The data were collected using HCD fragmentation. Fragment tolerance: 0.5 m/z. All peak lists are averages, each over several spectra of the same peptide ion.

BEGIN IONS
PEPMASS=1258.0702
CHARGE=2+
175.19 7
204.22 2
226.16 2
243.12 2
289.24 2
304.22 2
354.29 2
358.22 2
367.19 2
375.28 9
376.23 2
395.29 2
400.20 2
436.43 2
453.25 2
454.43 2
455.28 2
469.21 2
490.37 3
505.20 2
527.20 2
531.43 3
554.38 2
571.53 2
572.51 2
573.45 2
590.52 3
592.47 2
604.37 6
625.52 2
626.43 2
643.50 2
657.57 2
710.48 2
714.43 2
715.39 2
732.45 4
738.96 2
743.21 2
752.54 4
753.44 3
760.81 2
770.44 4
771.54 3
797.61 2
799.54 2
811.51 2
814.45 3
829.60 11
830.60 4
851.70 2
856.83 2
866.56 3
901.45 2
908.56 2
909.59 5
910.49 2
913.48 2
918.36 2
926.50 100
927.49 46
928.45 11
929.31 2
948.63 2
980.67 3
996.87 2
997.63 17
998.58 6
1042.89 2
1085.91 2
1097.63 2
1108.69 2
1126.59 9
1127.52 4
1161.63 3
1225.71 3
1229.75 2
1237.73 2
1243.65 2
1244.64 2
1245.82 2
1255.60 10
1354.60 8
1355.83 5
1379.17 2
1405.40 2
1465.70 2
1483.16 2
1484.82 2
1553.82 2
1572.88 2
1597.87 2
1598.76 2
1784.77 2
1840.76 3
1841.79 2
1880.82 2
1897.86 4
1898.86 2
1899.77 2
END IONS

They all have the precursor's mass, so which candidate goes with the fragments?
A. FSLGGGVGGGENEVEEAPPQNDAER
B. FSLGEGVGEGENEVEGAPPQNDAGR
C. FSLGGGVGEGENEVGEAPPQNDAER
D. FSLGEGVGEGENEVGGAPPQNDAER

The peptide is FSLGGGVGGGENEVEEAPPQNDAER (A). Matched b and y ions by option: 18 for A, 2 for B, 14 for C and 10 for D.

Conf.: 99%
Fragment matches: 175.19 = y1; 304.22 = y2; 375.28 = y3; 376.23 = y3+i; 490.37 = y4; 590.52 = a7; 604.37 = y5; 829.60 = y7; 830.60 = y7+i; 901.45 = b11-NH3; 908.56 = y8-H2O; 909.59 = y8-NH3; 910.49 = y8-NH3+i; 926.50 = y8; 927.49 = y8+i; 980.67 = y9-NH3; 997.63 = y9; 998.58 = y9+i; 1126.59 = y10; 1127.52 = y10+i; 1161.63 = b13; 1237.73 = y11-H2O; 1255.60 = y11; 1354.60 = y12; 1465.70 = y13-H2O; 1572.88 = b17-NH3; 1597.87 = y14; 1598.76 = y14+i; 1840.76 = y17; 1841.79 = y17+i; 1897.86 = y18; 1898.86 = y18+i